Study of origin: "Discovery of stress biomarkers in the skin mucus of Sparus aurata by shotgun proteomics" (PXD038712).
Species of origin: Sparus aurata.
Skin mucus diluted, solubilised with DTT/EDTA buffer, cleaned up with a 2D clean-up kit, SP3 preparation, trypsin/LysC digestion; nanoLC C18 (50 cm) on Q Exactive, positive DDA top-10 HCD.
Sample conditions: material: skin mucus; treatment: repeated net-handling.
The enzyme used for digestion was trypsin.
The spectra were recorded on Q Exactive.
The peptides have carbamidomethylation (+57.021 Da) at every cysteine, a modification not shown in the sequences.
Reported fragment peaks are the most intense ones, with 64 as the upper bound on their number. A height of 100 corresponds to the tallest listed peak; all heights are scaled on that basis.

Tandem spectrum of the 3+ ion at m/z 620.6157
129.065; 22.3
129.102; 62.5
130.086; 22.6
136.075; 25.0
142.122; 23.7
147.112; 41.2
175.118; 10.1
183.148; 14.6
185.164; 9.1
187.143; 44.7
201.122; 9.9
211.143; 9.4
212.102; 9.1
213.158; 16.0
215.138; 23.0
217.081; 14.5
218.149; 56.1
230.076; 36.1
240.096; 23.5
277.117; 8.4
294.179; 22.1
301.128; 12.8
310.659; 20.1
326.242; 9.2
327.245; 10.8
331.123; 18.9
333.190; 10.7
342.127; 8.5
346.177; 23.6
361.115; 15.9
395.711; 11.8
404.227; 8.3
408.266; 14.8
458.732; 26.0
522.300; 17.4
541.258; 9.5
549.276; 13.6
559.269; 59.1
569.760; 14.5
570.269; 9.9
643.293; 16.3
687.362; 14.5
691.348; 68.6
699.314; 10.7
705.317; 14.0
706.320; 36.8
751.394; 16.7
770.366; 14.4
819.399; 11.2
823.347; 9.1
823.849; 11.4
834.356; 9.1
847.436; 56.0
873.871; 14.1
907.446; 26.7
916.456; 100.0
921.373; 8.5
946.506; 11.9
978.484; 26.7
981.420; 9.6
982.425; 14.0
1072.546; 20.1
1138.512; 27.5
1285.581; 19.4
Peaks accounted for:
129.10	y1-H2O
130.09	y1-NH3
136.08	imm. Y
147.11	y1
187.14	a2
201.12	y2-NH3
215.14	b2
218.15	y2
331.12	int(TDN)
342.13	int(PED)
361.12	int(DNM)
541.26	y5-H2O
559.27	y5
569.76	y10(2+)
643.29	y11(2+)
687.36	y6
823.35	y14(2+)
823.85	y14(2+) 13C
873.87	y15(2+)
907.45	y8
978.48	y9
1138.51	y10
1285.58	y11
Sequence: ITDNMFCAGYKPEDAK (confidence 99%)
Molecular formula: C80H122N20O27S2 | Theoretical neutral mass: 1858.8230 Da | Mass error: +1.2 ppm | Backbone bonds with an ion: 10 of 15 | Taxon: Sparus aurata | Residues the ladder does not order: D3-M5, G9-Y10, P12-D14
Probable co-eluting peptide: HVSPAGAAVGVPLTEEEAK, 3+, precursor 621.33. Ions: b6 549.28, b8 691.35, y6 706.32, y7 819.40, b10 847.44, y8 916.46, b11 946.51, y10 1072.55